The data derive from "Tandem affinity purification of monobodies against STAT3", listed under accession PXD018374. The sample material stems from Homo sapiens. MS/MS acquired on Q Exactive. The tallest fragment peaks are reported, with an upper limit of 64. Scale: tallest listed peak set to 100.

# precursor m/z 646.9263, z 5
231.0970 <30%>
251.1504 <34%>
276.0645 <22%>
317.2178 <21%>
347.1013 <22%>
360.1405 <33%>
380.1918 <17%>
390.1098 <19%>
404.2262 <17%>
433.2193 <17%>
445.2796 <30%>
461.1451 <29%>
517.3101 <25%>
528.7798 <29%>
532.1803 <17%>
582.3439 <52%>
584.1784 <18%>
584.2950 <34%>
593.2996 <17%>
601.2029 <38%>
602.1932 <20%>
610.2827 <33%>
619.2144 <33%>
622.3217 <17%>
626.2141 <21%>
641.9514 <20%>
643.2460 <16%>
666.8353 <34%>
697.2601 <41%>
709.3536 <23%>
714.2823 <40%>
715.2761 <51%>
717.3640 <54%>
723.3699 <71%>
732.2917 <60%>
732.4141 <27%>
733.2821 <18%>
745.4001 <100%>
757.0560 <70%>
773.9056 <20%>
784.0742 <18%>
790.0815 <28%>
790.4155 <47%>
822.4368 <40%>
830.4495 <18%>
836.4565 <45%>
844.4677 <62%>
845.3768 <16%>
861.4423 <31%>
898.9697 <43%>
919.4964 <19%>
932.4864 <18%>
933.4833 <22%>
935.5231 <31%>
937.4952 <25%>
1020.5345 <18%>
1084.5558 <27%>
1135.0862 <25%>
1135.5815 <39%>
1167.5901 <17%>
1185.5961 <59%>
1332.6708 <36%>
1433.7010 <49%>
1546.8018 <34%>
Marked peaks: nothing assigned
Rank 1: no peptide assigned
Precursor neutral mass: 3229.595 Da